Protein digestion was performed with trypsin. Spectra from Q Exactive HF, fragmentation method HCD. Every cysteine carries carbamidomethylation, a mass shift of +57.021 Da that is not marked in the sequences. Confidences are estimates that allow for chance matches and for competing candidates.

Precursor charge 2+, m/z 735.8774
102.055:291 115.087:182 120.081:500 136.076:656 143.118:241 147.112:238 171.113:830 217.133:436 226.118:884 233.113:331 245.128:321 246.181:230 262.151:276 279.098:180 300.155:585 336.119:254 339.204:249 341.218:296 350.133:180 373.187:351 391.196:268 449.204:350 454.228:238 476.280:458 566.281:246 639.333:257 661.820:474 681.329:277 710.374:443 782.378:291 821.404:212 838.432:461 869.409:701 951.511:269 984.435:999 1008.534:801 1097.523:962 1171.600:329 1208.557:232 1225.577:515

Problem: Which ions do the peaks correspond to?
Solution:
| m/z | ion |
|---|---|
| 102.055 | immonium E |
| 136.076 | immonium Y |
| 143.118 | a2 |
| 147.112 | y1 |
| 171.113 | b2 |
| 246.181 | y2 |
| 300.155 | b3 |
| 350.133 | internal GEY |
| 639.333 | y5 |
| 710.374 | y6 |
| 821.404 | y7-NH3 |
| 838.432 | y7 |
| 951.511 | y8 |
| 1008.534 | y9 |
| 1171.600 | y10 |
| 1208.557 | b11-NH3 |
| 1225.577 | b11 |

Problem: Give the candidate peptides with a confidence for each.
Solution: LGEYGLQAYTEVK [near certain, 99%]

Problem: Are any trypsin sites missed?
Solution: None were missed.